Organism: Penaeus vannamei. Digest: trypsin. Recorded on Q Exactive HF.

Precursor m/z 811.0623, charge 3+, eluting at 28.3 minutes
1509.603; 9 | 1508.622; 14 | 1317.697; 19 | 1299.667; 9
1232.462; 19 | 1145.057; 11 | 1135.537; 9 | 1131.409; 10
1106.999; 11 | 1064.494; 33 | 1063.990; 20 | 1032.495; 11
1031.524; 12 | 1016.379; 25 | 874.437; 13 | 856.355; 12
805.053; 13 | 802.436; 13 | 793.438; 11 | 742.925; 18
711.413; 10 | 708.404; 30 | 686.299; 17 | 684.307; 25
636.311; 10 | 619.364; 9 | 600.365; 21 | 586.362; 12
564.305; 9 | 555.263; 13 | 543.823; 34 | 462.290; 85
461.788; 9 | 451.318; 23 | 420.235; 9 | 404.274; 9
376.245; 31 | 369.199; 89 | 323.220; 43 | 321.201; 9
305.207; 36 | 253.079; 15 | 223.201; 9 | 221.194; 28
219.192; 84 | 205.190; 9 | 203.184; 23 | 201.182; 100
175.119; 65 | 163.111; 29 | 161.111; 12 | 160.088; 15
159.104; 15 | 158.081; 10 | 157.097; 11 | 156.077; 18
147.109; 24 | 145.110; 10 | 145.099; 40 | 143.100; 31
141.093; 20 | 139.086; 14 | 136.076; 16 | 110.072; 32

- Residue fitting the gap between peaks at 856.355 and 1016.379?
  Between the peaks lies a gap of 160.024, matching cysteine (C) with carbamidomethylation, for which the residue mass is 160.031.

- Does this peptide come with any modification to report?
  Yes - an iTRAQ 8-plex tag on the N-terminus, an iTRAQ 8-plex tag on K2 and carbamidomethylation on C8.

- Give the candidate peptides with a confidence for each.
  [iTRAQ8plex]-AK[iTRAQ8plex]DYLTDC[Carbamidomethyl]GDEADGHR (0.99)

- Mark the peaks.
  Imm-H = 110.072, Imm-Y = 136.076, y1 = 175.119, y3 = 369.199, b1 = 376.245, b3++ = 462.290, b4++ = 543.823, y5 = 555.263, b5++ = 600.365, y6 = 684.307, b7++ = 708.404, p-H2O+++ = 805.053, y8 = 856.355, b10++ = 874.437, y9 = 1016.379, y10 = 1131.409, y11 = 1232.462, y13 = 1508.622

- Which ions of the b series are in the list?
  b1, b3, b4, b5, b7 and b10.